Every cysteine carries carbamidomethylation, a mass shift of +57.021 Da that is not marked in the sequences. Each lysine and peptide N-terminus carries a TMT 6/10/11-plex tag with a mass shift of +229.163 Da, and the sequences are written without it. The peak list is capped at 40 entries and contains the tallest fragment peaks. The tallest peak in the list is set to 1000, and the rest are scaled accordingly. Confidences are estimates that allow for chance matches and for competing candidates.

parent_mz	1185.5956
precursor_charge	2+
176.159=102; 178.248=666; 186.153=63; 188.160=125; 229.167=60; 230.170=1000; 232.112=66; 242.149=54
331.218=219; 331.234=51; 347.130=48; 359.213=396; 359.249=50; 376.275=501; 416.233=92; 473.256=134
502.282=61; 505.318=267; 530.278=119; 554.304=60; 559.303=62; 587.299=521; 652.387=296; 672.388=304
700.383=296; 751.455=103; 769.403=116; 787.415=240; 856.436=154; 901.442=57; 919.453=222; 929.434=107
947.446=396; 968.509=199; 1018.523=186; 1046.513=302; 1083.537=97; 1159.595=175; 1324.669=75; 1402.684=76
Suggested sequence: EGGGGISCVLQDGCVFEK
Probability: 99%
Formula: C95[13C]8H166N24[15N]2O33S2; Monoisotopic mass: 2369.1761 Da; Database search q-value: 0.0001; Protein match: Oxygen-dependent coproporphyrinogen-III oxidase, mitochondrial (CPOX, P36551); Location: 185-202; Protein's organism: Homo sapiens; Precursor neutral mass: 2369.177 Da; Residues the ladder does not order: G13-C14
Peak labels:
whole tag 230.170
internal LQ 242.149
a1 331.218
b1 359.213
y1-NH3 359.249
y1 376.275
b2 416.233
b3 473.256
a4 502.282
y2 505.318
b4 530.278
a5 559.303
b5 587.299
y3 652.387
a6 672.388
b6 700.383
y4 751.455
b7-H2O 769.403
b7 787.415
a8 919.453
b8-H2O 929.434
b8 947.446
y6 968.509
a9 1018.523
b9 1046.513
y7 1083.537
b10 1159.595
y9 1324.669
b12 1402.684

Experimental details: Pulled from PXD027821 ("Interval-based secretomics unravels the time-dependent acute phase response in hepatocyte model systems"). Sample: Homo sapiens. The sample: material: secretome (cell culture supernatant). The digest was prepared with trypsin. MS instrument: Q Exactive.